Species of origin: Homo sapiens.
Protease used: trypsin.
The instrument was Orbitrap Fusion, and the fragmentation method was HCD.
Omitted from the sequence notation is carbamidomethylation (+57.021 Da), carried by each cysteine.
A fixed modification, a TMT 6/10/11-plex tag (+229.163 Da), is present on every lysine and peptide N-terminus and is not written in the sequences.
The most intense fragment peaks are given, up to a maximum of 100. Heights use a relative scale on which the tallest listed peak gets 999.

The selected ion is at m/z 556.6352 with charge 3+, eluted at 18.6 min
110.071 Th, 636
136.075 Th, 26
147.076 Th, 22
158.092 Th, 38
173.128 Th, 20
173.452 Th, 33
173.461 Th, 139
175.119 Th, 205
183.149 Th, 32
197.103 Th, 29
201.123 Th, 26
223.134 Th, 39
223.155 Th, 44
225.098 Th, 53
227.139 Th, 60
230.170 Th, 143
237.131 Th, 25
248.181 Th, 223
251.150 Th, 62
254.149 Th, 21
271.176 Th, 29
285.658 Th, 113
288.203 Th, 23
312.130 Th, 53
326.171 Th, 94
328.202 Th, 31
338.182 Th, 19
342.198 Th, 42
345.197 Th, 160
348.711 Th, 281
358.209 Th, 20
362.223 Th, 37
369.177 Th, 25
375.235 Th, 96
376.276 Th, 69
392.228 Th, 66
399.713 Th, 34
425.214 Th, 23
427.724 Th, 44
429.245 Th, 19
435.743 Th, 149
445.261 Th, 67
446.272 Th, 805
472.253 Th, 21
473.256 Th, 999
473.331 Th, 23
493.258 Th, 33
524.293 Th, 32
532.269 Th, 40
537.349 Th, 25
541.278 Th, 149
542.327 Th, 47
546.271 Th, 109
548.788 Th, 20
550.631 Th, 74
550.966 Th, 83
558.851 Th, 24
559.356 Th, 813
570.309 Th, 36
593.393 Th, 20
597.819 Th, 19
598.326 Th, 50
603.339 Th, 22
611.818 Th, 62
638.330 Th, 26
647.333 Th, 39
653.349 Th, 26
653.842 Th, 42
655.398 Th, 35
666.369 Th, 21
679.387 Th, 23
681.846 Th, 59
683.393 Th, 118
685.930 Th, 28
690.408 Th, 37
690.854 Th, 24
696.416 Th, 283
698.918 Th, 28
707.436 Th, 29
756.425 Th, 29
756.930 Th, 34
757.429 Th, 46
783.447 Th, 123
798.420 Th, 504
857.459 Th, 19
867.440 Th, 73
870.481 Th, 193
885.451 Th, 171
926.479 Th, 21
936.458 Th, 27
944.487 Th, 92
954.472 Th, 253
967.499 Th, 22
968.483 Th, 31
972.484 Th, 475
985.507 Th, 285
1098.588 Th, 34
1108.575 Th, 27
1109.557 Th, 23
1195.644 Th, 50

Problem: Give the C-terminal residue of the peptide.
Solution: Arginine, written R.

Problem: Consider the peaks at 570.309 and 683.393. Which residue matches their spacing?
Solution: The gap amounts to 113.084; the matching residue is leucine or isoleucine (L/I) at residue mass 113.084.

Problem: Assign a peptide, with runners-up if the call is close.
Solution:
  DQPLDSSHIASIR, near certain, 99%

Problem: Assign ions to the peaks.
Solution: 110.071 imm(H), 158.092 y1-NH3+, 173.128 internal SI-CO, 175.119 y1+, 197.103 internal SH-CO, 201.123 internal SI, 223.155 internal HI-CO, 225.098 internal SH, 230.170 intact tag, 251.150 internal HI, 271.176 y2-NH3+, 288.203 y2+, 312.130 internal SSH, 326.171 internal PLD, 338.182 internal SHI, 345.197 b1+, 348.711 y6++, 358.209 y3-NH3+, 375.235 y3+, 392.228 y7++, 425.214 internal SSHI, 429.245 y4-NH3+, 435.743 y8++, 445.261 a2+, 446.272 y4+, 473.256 b2+, 493.258 y9++, 542.327 y5-NH3+, 546.271 b8-H2O++, 550.631 precursor-H2O+++, 550.966 precursor-NH3+++, 559.356 y5+, 570.309 b3+, 598.326 y11++, 611.818 b9++, 638.330 b10-H2O++, 647.333 b10++, 653.349 y12-H2O++, 653.842 y12-NH3++, 655.398 a4+, 666.369 b4-NH3+, 679.387 y6-NH3+, 681.846 b11-H2O++, 683.393 b4+, 690.854 b11++, 696.416 y6+, 783.447 y7+, 798.420 b5+, 857.459 a6+, 867.440 b6-H2O+, 870.481 y8+, 885.451 b6+, 944.487 a7+, 954.472 b7-H2O+, 967.499 y9-H2O+, 968.483 y9-NH3+, 972.484 b7+, 985.507 y9+, 1098.588 y10+, 1195.644 y11+

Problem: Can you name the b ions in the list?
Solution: b1, b2, b3, b4, b5, b6, b7, b9, b10 and b11.

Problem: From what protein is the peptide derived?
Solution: 5-oxoprolinase (OPLAH, O14841), residues 66 to 78.

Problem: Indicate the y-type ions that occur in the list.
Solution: y1, y2, y3, y4, y5, y6, y7, y8, y9, y10 and y11.